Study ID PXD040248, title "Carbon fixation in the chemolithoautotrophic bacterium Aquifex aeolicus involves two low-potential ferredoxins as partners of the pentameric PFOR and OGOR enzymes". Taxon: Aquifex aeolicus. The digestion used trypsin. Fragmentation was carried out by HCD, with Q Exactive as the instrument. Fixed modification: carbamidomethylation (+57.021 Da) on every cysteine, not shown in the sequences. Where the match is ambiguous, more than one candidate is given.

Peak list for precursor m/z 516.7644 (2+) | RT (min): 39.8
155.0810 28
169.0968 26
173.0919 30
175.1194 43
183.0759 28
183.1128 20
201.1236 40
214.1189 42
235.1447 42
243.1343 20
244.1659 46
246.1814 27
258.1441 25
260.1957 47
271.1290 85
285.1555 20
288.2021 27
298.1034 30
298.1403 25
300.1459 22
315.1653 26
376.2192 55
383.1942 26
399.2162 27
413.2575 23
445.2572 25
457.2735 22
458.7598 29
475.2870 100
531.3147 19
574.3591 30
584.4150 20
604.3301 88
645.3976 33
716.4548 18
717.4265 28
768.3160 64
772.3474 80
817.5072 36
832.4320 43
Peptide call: EADLEVTQK
Estimated probability: 0.99
Could also be: none close
Modifications: none
Calculated mass: 1031.5135 Da
Mass error: +0.7 ppm
Share of listed intensity explained: 26%
Bonds covered: 3 of 8
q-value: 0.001
From protein: Valine--tRNA ligase (valS, O67411)
Protein positions: 528-536
Neutral mass: 1031.514 Da
Residues the ladder does not order: E1-L4, T7-K9
Explained peaks:
* 173.0919 = a2
* 183.0759 = b2-H2O
* 258.1441 = y2-NH3
* 298.1034 = b3-H2O
* 376.2192 = y3
* 457.2735 = y4-H2O
* 475.2870 = y4
* 604.3301 = y5